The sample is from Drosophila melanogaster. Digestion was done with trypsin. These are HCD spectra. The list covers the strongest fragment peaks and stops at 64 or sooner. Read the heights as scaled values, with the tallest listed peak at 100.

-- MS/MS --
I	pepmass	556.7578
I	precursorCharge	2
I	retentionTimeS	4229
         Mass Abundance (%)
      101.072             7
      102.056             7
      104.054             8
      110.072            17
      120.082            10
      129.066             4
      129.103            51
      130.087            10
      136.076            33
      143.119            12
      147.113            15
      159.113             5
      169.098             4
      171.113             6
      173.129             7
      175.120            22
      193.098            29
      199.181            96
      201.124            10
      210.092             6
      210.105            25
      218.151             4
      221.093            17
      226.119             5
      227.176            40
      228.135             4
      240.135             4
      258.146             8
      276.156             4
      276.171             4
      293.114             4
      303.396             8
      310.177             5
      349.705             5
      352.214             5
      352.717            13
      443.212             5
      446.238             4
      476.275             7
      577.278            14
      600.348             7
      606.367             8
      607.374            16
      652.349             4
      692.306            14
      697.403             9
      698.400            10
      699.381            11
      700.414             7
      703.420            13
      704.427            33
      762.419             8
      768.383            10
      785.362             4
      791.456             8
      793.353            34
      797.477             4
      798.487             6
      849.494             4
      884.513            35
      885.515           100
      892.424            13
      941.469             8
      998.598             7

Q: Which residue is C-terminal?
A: It is arginine (R).

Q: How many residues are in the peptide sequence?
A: Peptide length = 10 residues.

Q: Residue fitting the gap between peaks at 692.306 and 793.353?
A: Gap 101.047: threonine (T), residue mass 101.048.

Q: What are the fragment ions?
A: 175.12 y1 +R, 446.24 y4 +AAE, 577.28 y5 +M, 692.31 y6 +D, 793.35 y7 +T, 892.42 y8 +V, 221.09 b2 +GY, 193.10 a2, 102.06 imm(E), 104.05 imm(M), 136.08 imm(Y)

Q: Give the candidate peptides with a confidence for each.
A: GYVTDMAAER
Estimated confidence: 99%

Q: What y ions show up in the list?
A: y1, y4, y5, y6, y7 and y8.

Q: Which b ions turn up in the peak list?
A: b2.

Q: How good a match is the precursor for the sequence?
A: With a calculated m/z of 556.7557, the error comes to +3.8 ppm.